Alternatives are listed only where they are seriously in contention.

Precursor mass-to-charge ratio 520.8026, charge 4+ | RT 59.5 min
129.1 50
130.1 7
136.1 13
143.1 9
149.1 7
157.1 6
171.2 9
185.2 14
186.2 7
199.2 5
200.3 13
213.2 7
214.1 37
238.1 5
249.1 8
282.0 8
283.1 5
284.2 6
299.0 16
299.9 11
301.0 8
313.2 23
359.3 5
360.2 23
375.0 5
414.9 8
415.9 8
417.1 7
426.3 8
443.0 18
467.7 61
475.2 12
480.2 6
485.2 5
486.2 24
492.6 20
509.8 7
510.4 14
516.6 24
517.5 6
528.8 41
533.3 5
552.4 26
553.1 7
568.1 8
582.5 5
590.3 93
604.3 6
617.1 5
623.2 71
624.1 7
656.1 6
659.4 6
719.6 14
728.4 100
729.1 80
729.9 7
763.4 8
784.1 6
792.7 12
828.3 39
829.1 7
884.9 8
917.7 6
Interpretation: (+43.01)-AVVLAKPGRIDLSLEDKGR (confidence 0.60)
Peak assignments: 214.1 = b2 | 313.2 = b3 or b6++ | 359.3 = y6++ | 360.2 = y3 | 426.3 = b4 | 475.2 = y4 | 486.2 = y13+++ | 528.8 = y14+++ | 552.4 = y15+++ | 582.5 = b11++ | 590.3 = y16+++ | 604.3 = y5 | 623.2 = y17+++ | 728.4 = y13++ | 792.7 = y14++ | 828.3 = y15++

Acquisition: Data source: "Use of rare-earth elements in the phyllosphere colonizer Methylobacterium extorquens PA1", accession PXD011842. The sample under study is from Methylorubrum extorquens PA1. The sample: strain: PA1; material: bacterial cells. The proteins underwent trypsin digestion. Note that the data were acquired on Orbitrap Fusion with HCD fragmentation. Fragment masses are of low resolution, good to about 0.5 m/z.